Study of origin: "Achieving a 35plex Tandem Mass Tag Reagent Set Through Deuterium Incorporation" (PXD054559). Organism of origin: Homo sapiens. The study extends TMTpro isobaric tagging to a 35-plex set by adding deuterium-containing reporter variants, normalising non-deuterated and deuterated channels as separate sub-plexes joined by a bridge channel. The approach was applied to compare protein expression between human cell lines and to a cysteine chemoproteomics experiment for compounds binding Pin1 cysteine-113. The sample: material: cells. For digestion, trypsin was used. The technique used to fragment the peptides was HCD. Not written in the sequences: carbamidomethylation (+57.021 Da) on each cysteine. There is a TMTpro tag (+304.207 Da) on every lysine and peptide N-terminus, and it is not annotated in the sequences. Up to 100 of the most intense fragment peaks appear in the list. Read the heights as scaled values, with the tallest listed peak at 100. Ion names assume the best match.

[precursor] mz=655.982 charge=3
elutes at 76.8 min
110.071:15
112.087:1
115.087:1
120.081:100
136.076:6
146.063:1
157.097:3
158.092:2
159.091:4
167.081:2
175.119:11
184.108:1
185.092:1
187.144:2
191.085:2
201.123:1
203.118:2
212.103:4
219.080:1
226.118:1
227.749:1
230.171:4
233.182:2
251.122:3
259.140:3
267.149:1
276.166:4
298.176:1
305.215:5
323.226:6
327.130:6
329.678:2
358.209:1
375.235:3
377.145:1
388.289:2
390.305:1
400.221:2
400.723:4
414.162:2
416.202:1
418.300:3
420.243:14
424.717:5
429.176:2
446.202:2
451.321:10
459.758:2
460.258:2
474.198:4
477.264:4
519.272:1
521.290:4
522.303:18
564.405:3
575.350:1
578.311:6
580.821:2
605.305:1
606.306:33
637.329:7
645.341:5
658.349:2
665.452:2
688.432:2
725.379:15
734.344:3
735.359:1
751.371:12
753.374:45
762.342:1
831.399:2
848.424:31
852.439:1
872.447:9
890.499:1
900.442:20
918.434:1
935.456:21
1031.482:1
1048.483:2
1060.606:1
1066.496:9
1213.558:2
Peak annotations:
175.119: y1
276.166: y2
375.235: y3
522.303: y4
637.329: y5
751.371: y6
848.424: y7
424.717: y7^2
935.456: y8
1066.496: y9
1213.558: y10
420.243: b1
477.264: b2
606.306: b3
753.374: b4
900.442: b5
1031.482: b6
158.092: y1-NH3
259.140: y2-NH3
358.209: y3-NH3
734.344: y6-NH3
831.399: y7-NH3
416.202: y7-NH3^2
918.434: y8-NH3
1048.483: y9-H2O
735.359: b4-H2O
578.311: a3
725.379: a4
872.447: a5
157.097: internal-SP-CO
167.081: internal-SP-H2O
184.108: internal-PN-CO
185.092: internal-SP
191.085: internal-MS-CO
201.123: internal-VT
212.103: internal-PN
219.080: internal-MS
327.130: internal-PND
377.145: internal-NDF
414.162: internal-SPND
474.198: internal-PNDF
112.087: Imm-R-NH3
120.081: Imm-F
305.215: cleaved tag
Suggested sequence: N(+0.98)GEFFMSPNDFVTR (0.99)
Modified residues: deamidation on N1
Molecular formula: C82[13C]7H129N19[15N]2O27S
Theoretical neutral mass: 1964.9263 Da
Explained intensity: 80%
Bond coverage: 13 of 13
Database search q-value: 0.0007
Taxon: Homo sapiens
Neutral mass: 1964.924 Da